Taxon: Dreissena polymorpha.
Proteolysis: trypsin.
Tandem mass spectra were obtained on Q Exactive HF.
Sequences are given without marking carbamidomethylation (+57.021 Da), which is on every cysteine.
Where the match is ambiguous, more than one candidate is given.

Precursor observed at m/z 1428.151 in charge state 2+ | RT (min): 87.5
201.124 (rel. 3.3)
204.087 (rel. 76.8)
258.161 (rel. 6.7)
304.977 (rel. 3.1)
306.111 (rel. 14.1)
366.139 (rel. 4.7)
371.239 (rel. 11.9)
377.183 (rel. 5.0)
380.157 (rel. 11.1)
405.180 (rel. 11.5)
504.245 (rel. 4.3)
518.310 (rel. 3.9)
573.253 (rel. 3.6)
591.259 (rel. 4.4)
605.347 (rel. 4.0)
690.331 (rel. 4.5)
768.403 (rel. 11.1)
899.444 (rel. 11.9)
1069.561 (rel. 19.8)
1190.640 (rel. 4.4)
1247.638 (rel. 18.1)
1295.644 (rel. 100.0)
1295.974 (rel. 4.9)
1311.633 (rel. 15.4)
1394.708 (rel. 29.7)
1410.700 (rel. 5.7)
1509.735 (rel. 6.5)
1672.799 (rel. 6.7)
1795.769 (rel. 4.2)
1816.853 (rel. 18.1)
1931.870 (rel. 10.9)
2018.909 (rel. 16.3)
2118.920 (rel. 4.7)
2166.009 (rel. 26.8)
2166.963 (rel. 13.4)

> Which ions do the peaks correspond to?
371.239	y3 +PVR
518.310	y4 +F
605.347	y5 +S
768.403	y6 +Y
899.444	y7 +M
1069.561	y9 +GL
1295.644	y11 +PE
1394.708	y12 +V
1509.735	y13 +D
1672.799	y14 +Y
1816.853	y16 +GS
1931.870	y17 +D
2018.909	y18 +S
2166.009	y19 +F
591.259	b5
690.331	b6 +V
573.253	b5-H2O
258.161	a2
306.111	internal SM(+15.99)A
405.180	internal VSM(+15.99)A

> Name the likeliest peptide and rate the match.
1) WVSM(+15.99)AVFSDGSYDVPEGLMYSFPVR (high, 99%)

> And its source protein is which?
Malate dehydrogenase (DPMN_087877, A0A9D4QVX1), residues 266 to 290 (not unique: other genes encoding it, 1).

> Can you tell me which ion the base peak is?
At m/z 1295.644: y11, corresponding to the last 11 residues (PEGLMYSFPVR), charge 1+.

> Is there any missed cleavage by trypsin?
None were missed.